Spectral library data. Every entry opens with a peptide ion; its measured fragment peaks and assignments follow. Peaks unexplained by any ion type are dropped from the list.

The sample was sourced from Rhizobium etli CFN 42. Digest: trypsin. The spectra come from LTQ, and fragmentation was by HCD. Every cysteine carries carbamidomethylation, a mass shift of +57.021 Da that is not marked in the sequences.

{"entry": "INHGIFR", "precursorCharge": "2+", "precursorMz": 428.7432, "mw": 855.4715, "ms2": [[110.072, 5219, "H immonium"], [120.081, 4533, "F immonium"], [175.119, 6645, "y1"], [315.180, 8876, "y5++"], [363.688, 2837, "y6-NH3++"], [372.202, 3078, "y6++"], [420.230, 2849, "precursor-NH3++"], [492.294, 9999, "y4"], [629.353, 5419, "y5"], [743.396, 2285, "y6"]]}
ID confidence: probable

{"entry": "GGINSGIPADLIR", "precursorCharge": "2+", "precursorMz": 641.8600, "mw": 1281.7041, "ms2": [[175.119, 1097, "y1"], [202.083, 662, "int. NS"], [228.135, 801, "b3"], [259.104, 481, "int. NSG"], [288.204, 345, "y2"], [342.178, 348, "b4"], [401.288, 685, "y3"], [469.206, 505, "b6-NH3"], [581.306, 496, "b7-H2O"], [582.291, 635, "b7-NH3"], [684.405, 9999, "y6"], [797.492, 752, "y7"], [854.512, 2600, "y8"], [941.544, 2140, "y9"], [1038.560, 399, "y10-NH3"], [1055.588, 1366, "y10"]]}
ID confidence: secure